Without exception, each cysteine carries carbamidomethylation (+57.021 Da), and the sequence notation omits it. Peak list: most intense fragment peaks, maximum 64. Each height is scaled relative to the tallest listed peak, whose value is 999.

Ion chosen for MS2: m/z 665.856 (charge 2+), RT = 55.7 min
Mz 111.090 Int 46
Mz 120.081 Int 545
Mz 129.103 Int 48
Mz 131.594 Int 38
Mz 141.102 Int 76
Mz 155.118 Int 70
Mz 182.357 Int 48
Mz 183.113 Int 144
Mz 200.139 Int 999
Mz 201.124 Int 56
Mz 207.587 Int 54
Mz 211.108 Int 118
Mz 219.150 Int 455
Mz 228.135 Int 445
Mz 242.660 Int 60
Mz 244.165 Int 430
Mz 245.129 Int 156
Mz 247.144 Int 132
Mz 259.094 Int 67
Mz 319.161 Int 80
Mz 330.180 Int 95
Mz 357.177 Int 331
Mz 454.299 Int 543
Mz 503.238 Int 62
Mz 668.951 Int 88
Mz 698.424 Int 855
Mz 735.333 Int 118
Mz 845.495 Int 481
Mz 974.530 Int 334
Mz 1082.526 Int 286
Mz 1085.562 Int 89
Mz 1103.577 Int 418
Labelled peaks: y2+ +PK 244.17, y4+ +PL 454.30, y6+ +PF 698.42, y7+ +F 845.50, y8+ +E 974.53, y9+ +E 1103.58, b2+ +NL 228.14, b3+ +E 357.18, y1-H2O+ 129.10, y9-H2O+ 1085.56, b2-NH3+ 211.11, a2+ 200.14, int FP 245.13, int EE 259.09, F immonium 120.08
Proposed peptide: NLEEFPFPLPK
Match probability: 99%
Modifications: none; Formula: C65H95N13O17; Source protein: Osteomodulin (OMD, Q99983); Precursor neutral mass: 1329.697 Da; Stretches of unproven order: N1-L2, P6-F7, P8-L9, P10-K11

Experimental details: Sample from Homo sapiens. Frag. method: HCD.